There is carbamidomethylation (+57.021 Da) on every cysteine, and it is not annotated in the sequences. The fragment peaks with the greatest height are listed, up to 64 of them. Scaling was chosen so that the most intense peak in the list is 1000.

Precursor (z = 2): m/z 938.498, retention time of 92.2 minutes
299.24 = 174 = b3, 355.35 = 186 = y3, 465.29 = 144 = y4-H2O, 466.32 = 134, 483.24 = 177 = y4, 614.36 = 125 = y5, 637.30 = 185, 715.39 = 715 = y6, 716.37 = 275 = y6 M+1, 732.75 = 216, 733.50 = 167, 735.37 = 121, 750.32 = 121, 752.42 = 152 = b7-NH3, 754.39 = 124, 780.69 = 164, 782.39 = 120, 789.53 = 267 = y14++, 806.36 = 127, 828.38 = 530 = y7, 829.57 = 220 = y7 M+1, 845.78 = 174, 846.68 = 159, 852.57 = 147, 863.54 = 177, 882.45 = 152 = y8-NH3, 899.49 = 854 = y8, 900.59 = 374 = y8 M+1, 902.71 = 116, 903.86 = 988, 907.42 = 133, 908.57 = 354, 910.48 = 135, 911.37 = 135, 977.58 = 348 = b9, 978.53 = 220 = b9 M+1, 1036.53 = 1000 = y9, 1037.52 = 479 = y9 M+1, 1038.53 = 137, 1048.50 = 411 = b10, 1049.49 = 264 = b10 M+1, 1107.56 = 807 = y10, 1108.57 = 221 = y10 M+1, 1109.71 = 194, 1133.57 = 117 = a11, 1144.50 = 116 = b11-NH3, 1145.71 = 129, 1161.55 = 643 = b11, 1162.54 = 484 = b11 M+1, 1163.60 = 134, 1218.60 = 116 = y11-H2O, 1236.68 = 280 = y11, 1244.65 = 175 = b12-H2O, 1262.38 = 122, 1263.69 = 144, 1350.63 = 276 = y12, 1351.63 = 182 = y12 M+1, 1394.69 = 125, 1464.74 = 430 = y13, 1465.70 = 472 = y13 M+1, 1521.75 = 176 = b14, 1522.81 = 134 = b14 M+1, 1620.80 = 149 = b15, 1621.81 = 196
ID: ANLLNNEAHAITMQVTK(+8)
P(correct): 99%
Elemental formula: C73[13C]6H134N22[15N]2O26S
Calculated monoisotopic mass: 1874.9764 Da
Intensity explained: 70%
Bonds covered: 13 of 16
Stretches of unproven order: A1-L3, T16-K17

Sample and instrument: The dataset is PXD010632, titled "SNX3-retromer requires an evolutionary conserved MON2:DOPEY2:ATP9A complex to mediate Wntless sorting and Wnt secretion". In terms of species, the sample is from Homo sapiens. Experimental condition: strain: RPE-1; material: cell lysate; extract: GFP nanotrap immunoprecipitation; silac channels: GFP (light), GFP-SNX3 (medium), GFP-SNX12 (heavy). Digestion protease: trypsin. Acquired on LTQ Orbitrap Velos with CID. The fragment scans are low resolution (about ±0.5 m/z).